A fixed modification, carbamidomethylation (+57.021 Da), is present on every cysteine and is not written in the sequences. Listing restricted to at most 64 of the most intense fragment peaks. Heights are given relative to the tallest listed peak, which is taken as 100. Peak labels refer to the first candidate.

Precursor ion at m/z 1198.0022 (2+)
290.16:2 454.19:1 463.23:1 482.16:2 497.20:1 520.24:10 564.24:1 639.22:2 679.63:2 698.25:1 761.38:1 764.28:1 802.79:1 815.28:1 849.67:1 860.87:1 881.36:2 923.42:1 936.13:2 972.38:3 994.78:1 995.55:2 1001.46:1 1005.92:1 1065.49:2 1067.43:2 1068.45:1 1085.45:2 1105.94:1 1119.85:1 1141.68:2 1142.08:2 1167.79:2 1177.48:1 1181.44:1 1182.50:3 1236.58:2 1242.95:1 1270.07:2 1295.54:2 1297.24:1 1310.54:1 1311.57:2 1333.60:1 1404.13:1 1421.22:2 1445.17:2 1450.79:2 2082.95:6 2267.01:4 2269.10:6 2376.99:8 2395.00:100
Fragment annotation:
463.23: y4+
520.24: y5+
761.38: y7+
1068.45: y9+
1182.50: y10+
1310.54: y11+
972.38: b8+
1085.45: b9+
639.22: b5-H2O+
1067.43: b9-H2O+
2395.00: precursor+
Sequence: EGYCFSEVLQNM(+15.99)CQIGSSNR (prob. 90%)
PTMs: oxidation on M12
Monoisotopic mass: 2394.0039 Da
Error: -5.9 ppm
Intensity explained: 61%
Bonds covered: 7 of 19
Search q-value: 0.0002
Protein match: Fibrillin-1 (Fbn1, Q61554)
Position in protein: 2338-2357
Organism: Mus musculus
Precursor neutral mass: 2393.990 Da
Residues whose order the peaks leave open: E1-V8, M12-C13, Q14-I15, S17-R20

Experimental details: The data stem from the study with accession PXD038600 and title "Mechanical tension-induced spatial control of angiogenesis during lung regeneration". The origin of the sample is Mus musculus. The sample: strain: C57BL/6; material: lung; extract: extracellular matrix. enzyme=trypsin. For these measurements the instrument was Q Exactive HF.